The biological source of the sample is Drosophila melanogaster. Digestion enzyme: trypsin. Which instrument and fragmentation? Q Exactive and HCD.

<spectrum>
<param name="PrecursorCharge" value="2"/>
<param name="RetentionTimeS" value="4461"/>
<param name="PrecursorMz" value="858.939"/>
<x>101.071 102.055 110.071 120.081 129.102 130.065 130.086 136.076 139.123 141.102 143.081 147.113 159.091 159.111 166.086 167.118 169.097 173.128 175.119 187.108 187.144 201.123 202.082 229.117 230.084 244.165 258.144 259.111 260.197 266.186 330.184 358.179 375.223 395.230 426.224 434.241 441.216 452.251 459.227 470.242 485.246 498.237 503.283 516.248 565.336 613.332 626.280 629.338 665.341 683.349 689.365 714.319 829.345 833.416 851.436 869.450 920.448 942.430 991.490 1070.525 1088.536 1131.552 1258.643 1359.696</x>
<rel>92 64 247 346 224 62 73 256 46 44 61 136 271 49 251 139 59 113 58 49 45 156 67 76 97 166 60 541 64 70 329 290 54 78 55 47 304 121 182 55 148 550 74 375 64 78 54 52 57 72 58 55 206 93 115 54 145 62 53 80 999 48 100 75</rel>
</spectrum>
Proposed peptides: {"[Formyl]-VMVTGLPASGSWQDLK": 0.90}
Modifications: formylation on the N-terminus
Molecular formula: C76H121N19O24S
Intensity explained: 62%
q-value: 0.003
Protein's organism: Drosophila melanogaster
Residues whose order the peaks leave open: V1-M2, G10-S11
Explained peaks:
1088.536  y10+
498.237  b5-H2O+
259.111  b2+
516.248  b5+
330.184  a3+
441.216  b4-H2O+
358.179  b3+
159.091  imm. W
129.102  y1-H2O+
459.227  b4+
201.123  int(VT)
920.448  y8+
147.113  y1+
173.128  int(VT-CO)
1258.643  y12+
833.416  y7+
101.071  imm. Q
1070.525  y10-H2O+
229.117  int(DL)
1359.696  y13+
503.283  y4+
130.086  y1-NH3+
260.197  y2+
258.144  int(VTG)
169.097  int(PA)
689.365  y5+
375.223  y3+
991.490  y9+
629.338  b6+
141.102  int(PA-CO)